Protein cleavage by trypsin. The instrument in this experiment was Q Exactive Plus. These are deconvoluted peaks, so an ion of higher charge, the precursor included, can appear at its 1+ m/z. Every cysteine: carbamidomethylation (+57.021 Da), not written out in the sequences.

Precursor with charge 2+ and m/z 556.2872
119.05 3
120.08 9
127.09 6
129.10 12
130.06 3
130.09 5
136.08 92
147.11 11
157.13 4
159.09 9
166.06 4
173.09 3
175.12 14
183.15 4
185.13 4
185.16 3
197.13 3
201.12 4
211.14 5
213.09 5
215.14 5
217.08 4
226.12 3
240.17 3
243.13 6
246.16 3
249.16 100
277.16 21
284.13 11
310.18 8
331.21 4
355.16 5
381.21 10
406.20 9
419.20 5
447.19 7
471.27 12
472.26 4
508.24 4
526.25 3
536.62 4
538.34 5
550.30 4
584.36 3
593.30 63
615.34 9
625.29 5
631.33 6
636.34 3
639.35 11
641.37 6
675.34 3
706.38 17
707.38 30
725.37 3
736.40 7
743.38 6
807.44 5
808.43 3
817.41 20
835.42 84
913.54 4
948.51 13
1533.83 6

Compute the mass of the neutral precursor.
By the relation M = (m/z − 1.00728) × 2, M is 1110.560 Da.

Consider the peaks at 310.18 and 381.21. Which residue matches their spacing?
The spacing comes out at 71.03. That corresponds to alanine (A), residue mass 71.04.

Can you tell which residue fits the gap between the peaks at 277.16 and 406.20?
That is a gap of 129.04, so it matches glutamate (E) (residue mass 129.04).

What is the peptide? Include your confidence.
YIELPDAYK - 0.99

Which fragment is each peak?
y1 +K (147.11); y2 +Y (310.18); y3 +A (381.21); y5 +PD (593.30); y6 +L (706.38); y7 +E (835.42); y8 +I (948.51); b2 +YI (277.16); b3 +E (406.20); y1-H2O (129.10); y1-NH3 (130.09); y7-H2O (817.41); a2 (249.16); internal-LP-CO (183.15); internal-LP (211.14); internal-PD (213.09); internal-IE-CO (215.14); internal-IE (243.13); internal-PDA (284.13); internal-PDAY (447.19); immonium Y (136.08)

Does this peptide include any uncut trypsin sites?
The peptide contains none.

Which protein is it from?
CTP synthase (pyrG, A0A155Z004), residues 298 to 306; the same sequence is also encoded elsewhere (other genes: 1).

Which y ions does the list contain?
y1, y2, y3, y5, y6, y7 and y8.